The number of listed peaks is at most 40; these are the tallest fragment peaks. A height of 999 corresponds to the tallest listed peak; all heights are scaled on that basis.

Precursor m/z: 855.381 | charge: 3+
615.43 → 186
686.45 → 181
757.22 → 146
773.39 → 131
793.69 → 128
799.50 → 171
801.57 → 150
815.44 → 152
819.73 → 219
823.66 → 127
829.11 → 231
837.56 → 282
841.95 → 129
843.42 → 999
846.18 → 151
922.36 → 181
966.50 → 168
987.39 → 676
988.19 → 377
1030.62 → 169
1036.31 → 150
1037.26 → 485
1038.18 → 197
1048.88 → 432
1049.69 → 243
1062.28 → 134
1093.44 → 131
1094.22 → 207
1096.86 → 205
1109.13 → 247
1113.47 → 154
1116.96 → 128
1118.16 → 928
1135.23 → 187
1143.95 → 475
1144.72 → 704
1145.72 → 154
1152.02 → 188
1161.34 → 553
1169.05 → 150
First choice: DLTPSTSYTFEFTGESDAGEGQPK
Posterior probability: 0.90
Modifications: none | Intensity explained: 21% | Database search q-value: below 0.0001 | Precursor neutral mass: 2563.121 Da
What each peak is: 615.43 y6 or b6; 686.45 y7; 801.57 y8; 966.50 b9; 1113.47 b10; 1118.16 y21^2; 1161.34 b22^2

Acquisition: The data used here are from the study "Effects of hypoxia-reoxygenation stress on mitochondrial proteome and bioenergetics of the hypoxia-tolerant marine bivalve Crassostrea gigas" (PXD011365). The material is from Magallana gigas. Recorded for this sample: material: gill mitochondria; extract: phosphoprotein-enriched mitochondrial proteins. Proteolysis: trypsin. Fragment m/z values are accurate only to about 0.5.